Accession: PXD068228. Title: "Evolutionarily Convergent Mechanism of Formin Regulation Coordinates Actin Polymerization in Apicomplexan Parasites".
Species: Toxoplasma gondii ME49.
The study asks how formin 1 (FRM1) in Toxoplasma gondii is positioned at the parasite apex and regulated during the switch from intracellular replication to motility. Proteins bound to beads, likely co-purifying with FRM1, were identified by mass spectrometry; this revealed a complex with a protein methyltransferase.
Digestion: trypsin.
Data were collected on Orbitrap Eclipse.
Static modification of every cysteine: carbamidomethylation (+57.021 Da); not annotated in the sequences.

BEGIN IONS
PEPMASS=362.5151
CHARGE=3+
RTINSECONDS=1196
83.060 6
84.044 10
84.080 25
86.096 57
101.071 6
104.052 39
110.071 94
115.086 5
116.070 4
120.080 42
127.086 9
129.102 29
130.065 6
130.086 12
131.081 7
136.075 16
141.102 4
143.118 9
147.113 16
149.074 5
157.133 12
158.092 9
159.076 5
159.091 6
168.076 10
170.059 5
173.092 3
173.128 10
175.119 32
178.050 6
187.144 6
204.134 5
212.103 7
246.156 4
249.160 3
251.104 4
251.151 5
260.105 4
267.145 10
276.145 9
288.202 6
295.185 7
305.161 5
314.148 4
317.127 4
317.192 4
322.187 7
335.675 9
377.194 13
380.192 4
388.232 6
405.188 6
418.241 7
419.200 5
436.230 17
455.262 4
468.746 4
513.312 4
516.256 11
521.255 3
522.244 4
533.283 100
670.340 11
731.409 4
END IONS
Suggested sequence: MQGVHPNFR - confident
PTMs: none
Chemical formula: C47H72N16O12S
Theoretical neutral mass: 1084.5236 Da
Precursor mass error: -0.1 ppm
Source protein: Dynein heavy chain, cytoplasmic (TGME49_294550, S8FCG7)
Taxon: Toxoplasma gondii
Neutral mass: 1084.523 Da
Residues whose order the peaks leave open: M1-Q2
Annotated peaks:
y4 533.283
Imm-H 110.071
Imm-F 120.080
Imm-M 104.052
y1 175.119
y3 436.230
y4-NH3 516.256
y5 670.340
Imm-Q-NH3 84.044
y4²⁺ 267.145
y5²⁺ 335.675
y1-NH3 158.092
y2 322.187
internal PN 212.103
Imm-Q 101.071
y3-NH3 419.200
y2-NH3 305.161
b3 317.127
b2 260.105